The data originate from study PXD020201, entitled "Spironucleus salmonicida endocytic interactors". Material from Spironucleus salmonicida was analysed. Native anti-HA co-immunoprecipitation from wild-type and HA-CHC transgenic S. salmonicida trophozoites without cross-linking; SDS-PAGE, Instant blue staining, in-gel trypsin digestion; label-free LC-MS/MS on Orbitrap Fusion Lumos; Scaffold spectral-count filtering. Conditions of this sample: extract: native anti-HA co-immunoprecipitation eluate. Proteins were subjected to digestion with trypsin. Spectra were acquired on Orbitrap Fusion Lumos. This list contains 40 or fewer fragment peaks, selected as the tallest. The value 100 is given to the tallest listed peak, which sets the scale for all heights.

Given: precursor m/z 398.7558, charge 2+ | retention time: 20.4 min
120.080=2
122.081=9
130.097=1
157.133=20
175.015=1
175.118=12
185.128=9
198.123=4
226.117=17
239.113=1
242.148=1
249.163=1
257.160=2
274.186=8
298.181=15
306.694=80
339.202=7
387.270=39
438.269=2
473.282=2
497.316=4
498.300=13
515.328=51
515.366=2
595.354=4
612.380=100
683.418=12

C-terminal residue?
Arginine (R).

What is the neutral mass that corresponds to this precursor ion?
795.497 Da, calculated as (m/z − 1.00728) × 2.

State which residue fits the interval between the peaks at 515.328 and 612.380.
The interval measures 97.052 and matches proline (P), residue mass 97.053.

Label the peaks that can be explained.
175.118 is y1 +R | 274.186 is y2 +V | 387.270 is y3 +I | 515.328 is y4 +Q | 612.380 is y5 +P | 306.694 is y5^2 | 683.418 is y6 +A | 185.128 is b2 +IA | 257.160 is y2-NH3 | 497.316 is y4-H2O | 498.300 is y4-NH3 | 595.354 is y5-NH3 | 298.181 is y5-NH3^2 | 157.133 is a2 | 198.123 is int PQ-CO | 226.117 is int PQ | 242.148 is int QI | 339.202 is int PQI | 438.269 is int PQIV

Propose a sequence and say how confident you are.
  IAPQIVR	99%

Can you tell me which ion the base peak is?
Identity of m/z 612.380: y5 - the last 5 residues (PQIVR), charge 1+.